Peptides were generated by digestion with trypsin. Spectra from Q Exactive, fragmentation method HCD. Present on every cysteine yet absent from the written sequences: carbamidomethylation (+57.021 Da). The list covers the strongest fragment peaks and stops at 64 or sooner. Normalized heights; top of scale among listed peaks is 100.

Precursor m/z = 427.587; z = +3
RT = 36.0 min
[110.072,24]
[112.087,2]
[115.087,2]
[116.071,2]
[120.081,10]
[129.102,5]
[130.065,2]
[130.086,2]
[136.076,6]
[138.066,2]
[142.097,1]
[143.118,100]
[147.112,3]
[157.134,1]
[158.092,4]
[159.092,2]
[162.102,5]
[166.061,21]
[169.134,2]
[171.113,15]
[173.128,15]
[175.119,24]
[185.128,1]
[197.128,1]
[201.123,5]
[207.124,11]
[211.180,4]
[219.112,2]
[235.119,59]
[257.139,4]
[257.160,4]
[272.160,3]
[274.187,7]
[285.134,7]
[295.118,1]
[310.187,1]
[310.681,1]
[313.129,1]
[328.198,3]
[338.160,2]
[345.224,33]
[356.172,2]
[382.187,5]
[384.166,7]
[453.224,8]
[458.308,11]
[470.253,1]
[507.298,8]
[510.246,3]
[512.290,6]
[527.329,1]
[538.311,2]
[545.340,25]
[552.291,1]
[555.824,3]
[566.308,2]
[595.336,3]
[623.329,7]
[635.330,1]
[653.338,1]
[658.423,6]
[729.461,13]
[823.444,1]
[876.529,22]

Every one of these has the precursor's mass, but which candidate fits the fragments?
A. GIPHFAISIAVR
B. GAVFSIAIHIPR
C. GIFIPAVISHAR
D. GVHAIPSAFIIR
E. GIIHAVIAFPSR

Option A. Tally of matched b and y ions: 14 for A, 1 for B, 4 for C, 1 for D and 3 for E.

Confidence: 99%
Peak assignments: 175.119 [y1+], 274.187 [y2+], 345.224 [y3+], 458.308 [y4+], 545.340 [y5+], 658.423 [y6+], 729.461 [y7+], 876.529 [y8+], 507.298 [y9++], 555.824 [y10++], 171.113 [b2+], 552.291 [b5+], 623.329 [b6+], 823.444 [b8+], 158.092 [y1-NH3+], 257.160 [y2-NH3+], 328.198 [y3-NH3+], 527.329 [y5-H2O+], 143.118 [a2+], 595.336 [a6+], 157.134 [internal-AI-CO], 173.128 [internal-IS-CO], 185.128 [internal-AI], 201.123 [internal-IS], 207.124 [internal-PH-CO], 219.112 [internal-FA], 235.119 [internal-PH], 257.139 [internal-HF-CO], 272.160 [internal-AIS], 285.134 [internal-HF], 356.172 [internal-HFA], 382.187 [internal-PHF], 453.224 [internal-PHFA], 566.308 [internal-PHFAI], 653.338 [internal-PHFAIS], 110.072 [Imm-H], 112.087 [Imm-R-NH3], 120.081 [Imm-F]